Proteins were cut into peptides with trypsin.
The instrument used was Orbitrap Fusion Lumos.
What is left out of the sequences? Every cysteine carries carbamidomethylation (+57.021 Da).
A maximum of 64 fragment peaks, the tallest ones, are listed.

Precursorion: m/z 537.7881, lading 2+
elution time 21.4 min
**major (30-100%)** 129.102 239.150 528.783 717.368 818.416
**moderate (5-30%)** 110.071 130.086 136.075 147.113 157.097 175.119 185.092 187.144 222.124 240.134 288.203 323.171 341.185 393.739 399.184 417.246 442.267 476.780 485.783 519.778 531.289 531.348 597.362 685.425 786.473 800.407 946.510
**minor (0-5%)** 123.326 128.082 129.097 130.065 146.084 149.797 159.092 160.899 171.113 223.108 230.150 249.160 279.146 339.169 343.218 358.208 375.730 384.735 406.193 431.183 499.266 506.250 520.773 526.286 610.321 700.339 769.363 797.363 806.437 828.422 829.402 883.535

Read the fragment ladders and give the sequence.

From precursor m/z 537.7881 and charge 2+, the neutral mass comes to 1073.562 Da.

y ions, from the C-terminus, starting at water plus a proton (19.018):
y1 175.119: +156.101 = R
y2 288.203: +113.084 = L/I
y3 417.246: +129.043 = E
y4 531.289: +114.043 = N
y5 717.368: +186.079 = W
y6 818.416: +101.048 = T
y7 946.510: +128.094 = K
Going from the last y ion to the whole peptide (MH+): 128.06 = Q

The match is the peptide QKTWNEIR. Its calculated mass is 1073.562 Da. Note that the steps do not separate L from I.

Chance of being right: 99%
Explained peaks: 818.416 (y6), 528.783 (prec-H2O 2+), 717.368 (y5), 239.150 (b2-H2O), 240.134 (b2-NH3), 531.289 (y4), 288.203 (y2), 175.119 (y1), 800.407 (y6-H2O), 417.246 (y3), 946.510 (y7), 341.185 (b3-NH3), 700.339 (y5-NH3), 769.363 (b6-H2O), 230.150 (int(KT)), 358.208 (b3), 159.092 (imm. W)